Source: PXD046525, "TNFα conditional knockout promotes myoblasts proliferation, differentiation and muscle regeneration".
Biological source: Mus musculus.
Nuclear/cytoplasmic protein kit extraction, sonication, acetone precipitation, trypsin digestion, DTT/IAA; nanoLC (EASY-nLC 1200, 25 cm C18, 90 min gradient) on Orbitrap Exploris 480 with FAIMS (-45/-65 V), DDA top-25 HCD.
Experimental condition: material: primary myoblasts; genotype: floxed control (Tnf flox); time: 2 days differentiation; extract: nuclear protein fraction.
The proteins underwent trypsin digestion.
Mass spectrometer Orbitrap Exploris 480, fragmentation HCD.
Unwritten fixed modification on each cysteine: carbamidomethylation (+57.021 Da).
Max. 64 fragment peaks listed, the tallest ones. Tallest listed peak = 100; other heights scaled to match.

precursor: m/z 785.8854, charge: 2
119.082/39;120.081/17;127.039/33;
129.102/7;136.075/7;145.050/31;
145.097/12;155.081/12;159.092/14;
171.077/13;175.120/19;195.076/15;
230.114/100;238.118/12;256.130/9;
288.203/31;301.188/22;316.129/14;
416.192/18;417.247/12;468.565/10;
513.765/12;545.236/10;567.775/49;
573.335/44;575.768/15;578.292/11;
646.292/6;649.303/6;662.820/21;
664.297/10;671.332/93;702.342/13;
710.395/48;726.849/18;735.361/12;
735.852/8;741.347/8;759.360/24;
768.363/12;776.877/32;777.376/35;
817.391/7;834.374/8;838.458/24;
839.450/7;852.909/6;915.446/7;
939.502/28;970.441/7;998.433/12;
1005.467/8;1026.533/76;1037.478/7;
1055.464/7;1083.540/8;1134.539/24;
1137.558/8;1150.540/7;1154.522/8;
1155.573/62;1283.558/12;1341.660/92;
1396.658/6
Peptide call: TQWESTQHGVELR
Certainty: very high
Molecular formula: C67H103N21O23
Error: +1.7 ppm
Intensity explained: 65%
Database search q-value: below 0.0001
Source protein: Utrophin (Utrn, E9Q6R7)
Position in protein: 2313-2325
Measured neutral mass: 1569.756 Da
Stretches of unproven order: none
Explained peaks:
imm(W) 159.09
y1 175.12
b2 230.11
y2 288.20
internal WE 316.13
b3 416.19
y3 417.25
y9++ 513.77
b4 545.24
y5 573.34
y10++ 578.29
y11-NH3++ 662.82
y11++ 671.33
y6 710.40
y12-NH3++ 726.85
y12++ 735.36
p-H2O++ 776.88
p-NH3++ 777.38
y7 838.46
y8 939.50
a8 970.44
b8 998.43
y9 1026.53
b9 1055.46
y10-H2O 1137.56
b10 1154.52
y10 1155.57
b11 1283.56
y11 1341.66
b12 1396.66